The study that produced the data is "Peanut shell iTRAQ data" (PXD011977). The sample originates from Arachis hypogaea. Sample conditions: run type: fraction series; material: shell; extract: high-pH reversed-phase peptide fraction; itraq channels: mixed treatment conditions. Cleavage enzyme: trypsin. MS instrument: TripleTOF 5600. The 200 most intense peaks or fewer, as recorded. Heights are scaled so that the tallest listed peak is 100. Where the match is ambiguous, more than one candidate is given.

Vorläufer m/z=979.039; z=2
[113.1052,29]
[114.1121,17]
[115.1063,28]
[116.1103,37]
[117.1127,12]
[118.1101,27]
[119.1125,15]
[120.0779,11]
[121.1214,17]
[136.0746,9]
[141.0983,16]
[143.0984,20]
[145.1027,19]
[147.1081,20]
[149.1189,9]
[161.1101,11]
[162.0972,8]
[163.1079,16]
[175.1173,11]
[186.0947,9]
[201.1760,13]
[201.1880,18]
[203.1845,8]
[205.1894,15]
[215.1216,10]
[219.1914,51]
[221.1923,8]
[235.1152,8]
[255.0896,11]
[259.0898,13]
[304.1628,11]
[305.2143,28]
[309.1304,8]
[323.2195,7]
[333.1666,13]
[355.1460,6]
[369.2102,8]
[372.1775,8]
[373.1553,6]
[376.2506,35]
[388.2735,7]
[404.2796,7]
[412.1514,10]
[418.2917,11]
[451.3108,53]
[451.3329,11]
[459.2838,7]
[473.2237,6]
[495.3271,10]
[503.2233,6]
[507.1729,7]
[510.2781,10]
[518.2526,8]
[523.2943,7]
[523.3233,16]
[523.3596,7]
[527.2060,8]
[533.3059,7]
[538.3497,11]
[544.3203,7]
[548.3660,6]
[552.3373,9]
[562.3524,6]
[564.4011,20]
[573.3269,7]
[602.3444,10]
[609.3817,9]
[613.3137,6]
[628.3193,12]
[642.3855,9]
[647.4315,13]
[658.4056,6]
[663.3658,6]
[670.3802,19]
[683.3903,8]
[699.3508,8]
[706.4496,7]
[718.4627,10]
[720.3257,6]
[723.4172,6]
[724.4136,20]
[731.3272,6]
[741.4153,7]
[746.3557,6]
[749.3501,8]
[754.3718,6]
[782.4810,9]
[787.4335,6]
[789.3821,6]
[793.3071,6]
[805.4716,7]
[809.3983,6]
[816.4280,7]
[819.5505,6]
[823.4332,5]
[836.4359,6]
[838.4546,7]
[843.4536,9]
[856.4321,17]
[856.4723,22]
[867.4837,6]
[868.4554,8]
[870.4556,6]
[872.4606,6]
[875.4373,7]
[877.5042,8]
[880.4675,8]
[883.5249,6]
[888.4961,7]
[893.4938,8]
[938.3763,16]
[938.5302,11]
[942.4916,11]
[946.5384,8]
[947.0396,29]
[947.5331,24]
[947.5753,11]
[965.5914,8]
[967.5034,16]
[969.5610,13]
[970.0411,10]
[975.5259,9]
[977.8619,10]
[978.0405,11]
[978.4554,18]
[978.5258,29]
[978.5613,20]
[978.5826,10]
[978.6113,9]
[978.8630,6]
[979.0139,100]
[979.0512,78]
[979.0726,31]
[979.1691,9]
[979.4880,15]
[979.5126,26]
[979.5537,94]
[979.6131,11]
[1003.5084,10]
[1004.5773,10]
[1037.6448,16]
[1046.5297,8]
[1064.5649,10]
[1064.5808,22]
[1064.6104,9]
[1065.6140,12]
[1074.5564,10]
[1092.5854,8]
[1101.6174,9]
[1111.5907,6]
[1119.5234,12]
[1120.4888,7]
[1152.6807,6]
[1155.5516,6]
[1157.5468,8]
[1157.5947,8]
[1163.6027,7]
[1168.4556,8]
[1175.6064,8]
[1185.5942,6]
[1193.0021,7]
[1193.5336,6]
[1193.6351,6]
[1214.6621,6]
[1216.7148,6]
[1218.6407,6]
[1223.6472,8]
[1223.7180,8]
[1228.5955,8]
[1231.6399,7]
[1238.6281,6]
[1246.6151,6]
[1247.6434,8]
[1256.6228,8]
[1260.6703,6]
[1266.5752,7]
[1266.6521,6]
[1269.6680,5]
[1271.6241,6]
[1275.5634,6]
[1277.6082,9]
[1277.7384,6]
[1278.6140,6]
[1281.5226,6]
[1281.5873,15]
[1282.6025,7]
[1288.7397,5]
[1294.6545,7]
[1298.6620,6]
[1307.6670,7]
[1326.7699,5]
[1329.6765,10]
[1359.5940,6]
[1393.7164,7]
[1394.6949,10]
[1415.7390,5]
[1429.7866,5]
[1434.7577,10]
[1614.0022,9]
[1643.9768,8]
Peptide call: [iTRAQ8plex]-AFFADFATAM[Oxidation]IK[iTRAQ8plex]
Confidence: 99%
Close rivals: none in contention
Modifications: an iTRAQ 8-plex tag on the N-terminus, oxidation on M10 and an iTRAQ 8-plex tag on K12 | Formula: C78[13C]14H141N19[15N]2O23S | Monoisotopic mass: 1956.0640 Da | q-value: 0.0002 | Precursor neutral mass: 1956.063 Da | Residues the ladder does not order: none
Labelled peaks: 113.1052 is tag reporter, 114.1121 is tag reporter, 115.1063 is tag reporter, 116.1103 is tag reporter, 117.1127 is tag reporter, 118.1101 is tag reporter, 119.1125 is tag reporter, 121.1214 is tag reporter, 305.2143 is cleaved tag, 376.2506 is b1+, 451.3108 is y1+, 495.3271 is a2+, 523.3233 is b2+, 564.4011 is y2+, 642.3855 is a3+, 670.3802 is b3+, 723.4172 is b4-H2O+, 741.4153 is b4+, 782.4810 is y4+, 838.4546 is b5-H2O+, 856.4321 is b5+, 883.5249 is y5+, 947.0396 is prec-CH4SO++, 947.5331 is prec-CH4SO++ iso1, 970.0411 is prec-H2O++, 975.5259 is a6+, 1003.5084 is b6+, 1074.5564 is b7+, 1101.6174 is y7+, 1157.5947 is b8-H2O+, 1175.6064 is b8+, 1218.6407 is a9+, 1246.6151 is b9+, 1269.6680 is y9-H2O+, 1329.6765 is b10-CH4SO+, 1434.7577 is y10+